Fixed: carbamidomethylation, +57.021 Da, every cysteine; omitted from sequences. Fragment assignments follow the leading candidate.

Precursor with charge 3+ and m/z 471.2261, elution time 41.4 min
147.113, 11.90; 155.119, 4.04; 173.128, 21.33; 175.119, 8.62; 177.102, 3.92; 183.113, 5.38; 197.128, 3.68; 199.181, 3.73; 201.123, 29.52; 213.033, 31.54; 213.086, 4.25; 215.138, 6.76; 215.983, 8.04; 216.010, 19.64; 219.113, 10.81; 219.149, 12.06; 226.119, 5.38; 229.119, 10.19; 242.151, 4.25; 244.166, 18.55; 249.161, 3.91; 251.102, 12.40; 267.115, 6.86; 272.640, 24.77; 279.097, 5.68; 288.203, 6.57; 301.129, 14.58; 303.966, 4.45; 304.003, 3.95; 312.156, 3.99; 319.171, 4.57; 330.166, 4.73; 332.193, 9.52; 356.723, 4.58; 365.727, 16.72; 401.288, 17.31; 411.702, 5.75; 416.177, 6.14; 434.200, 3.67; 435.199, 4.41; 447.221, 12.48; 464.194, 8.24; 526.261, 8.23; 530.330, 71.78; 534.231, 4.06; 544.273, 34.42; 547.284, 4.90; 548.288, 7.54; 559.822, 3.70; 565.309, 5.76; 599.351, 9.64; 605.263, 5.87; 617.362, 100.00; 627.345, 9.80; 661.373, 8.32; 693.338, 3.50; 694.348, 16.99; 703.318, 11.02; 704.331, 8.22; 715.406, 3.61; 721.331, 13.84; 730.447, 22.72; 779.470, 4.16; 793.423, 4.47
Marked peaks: {"y1": 147.113, "y3": 332.193, "y4": 447.221, "y5": 544.273, "y5++": 272.640, "b2": 301.129, "b3": 464.194, "b6": 721.331, "y5-H2O": 526.261, "b6-H2O": 703.318, "a6": 693.338}
Candidate sequences:
1. YHYVGTFPDGQK (confidence 0.99)
Molecular formula: C66H90N16O19 | Monoisotopic mass: 1410.6568 Da | Mass error: -0.2 ppm | Intensity explained: 20% | Bonds covered: 7 of 11 | Protein: Peptidyl-prolyl cis-trans isomerase FKBP9 (FKBP9, Q2KJC8) | Taxon: Bos taurus | Observed mass: 1410.656 Da | Order taken from the database: Y1-H2, V4-T6, G10-Q11

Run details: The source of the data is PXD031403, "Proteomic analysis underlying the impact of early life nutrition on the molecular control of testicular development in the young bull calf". Taxonomy: Bos taurus. Sample conditions: material: testes parenchyma. For digestion, trypsin was used. The fragmentation method was HCD, and the measurements were made on Q Exactive.